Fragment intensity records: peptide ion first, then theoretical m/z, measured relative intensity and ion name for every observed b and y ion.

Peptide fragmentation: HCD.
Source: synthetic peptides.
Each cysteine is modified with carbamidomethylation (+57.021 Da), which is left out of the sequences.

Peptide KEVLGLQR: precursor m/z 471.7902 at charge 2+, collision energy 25
175.119 (7) [y1], 258.145 (10) [b2], 303.178 (4) [y2], 343.221 (1) [y6^2]
357.213 (16) [b3], 416.262 (5) [y3], 470.297 (15) [b4], 473.283 (52) [y4]
527.319 (2) [b5], 586.367 (50) [y5], 640.403 (2) [b6], 685.436 (92) [y6]
768.461 (3) [b7], 814.478 (100) [y7]

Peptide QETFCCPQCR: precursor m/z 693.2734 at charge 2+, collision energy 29
175.119 (11) [y1], 258.108 (20) [b2], 335.150 (14) [y2], 359.156 (7) [b3]
440.665 (10) [y6^2], 463.208 (4) [y3], 506.225 (5) [b4], 514.199 (2) [y7^2]
560.261 (100) [y4], 564.723 (2) [y8^2], 720.292 (78) [y5], 880.322 (88) [y6]
1027.391 (46) [y7], 1128.438 (77) [y8], 1257.481 (8) [y9]

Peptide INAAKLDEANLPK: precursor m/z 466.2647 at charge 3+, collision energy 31
147.113 (19) [y1], 228.134 (27) [b2], 244.166 (100) [y2], 299.171 (5) [b3]
357.250 (10) [y3], 471.293 (10) [y4], 498.303 (4) [b5], 514.293 (26) [y9^2]
542.330 (14) [y5], 549.811 (21) [y10^2], 577.314 (2) [b11^2], 585.330 (35) [y11^2]
625.841 (4) [b12^2], 642.351 (45) [y12^2], 671.372 (10) [y6], 786.399 (24) [y7]
855.457 (3) [b8], 899.483 (30) [y8], 926.494 (3) [b9], 1027.578 (7) [y9]
1040.537 (4) [b10], 1098.615 (4) [y10]

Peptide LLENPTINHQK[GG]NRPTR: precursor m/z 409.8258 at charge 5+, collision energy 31
175.119 (11) [y1], 187.113 (1) [y3^2], 227.175 (33) [b2], 322.185 (6) [y5^2]
356.218 (10) [b3], 373.219 (10) [y3], 384.211 (35) [y8^3], 422.225 (53) [y9^3]
443.254 (27) [y6^2], 459.920 (50) [y10^3], 470.261 (14) [b4], 493.603 (46) [y11^3]
507.284 (71) [y7^2], 525.954 (35) [y12^3], 558.301 (19) [b13^3], 575.813 (61) [y8^2]
632.835 (100) [y9^2], 689.377 (32) [y10^2], 739.900 (20) [y11^2], 788.427 (7) [y12^2]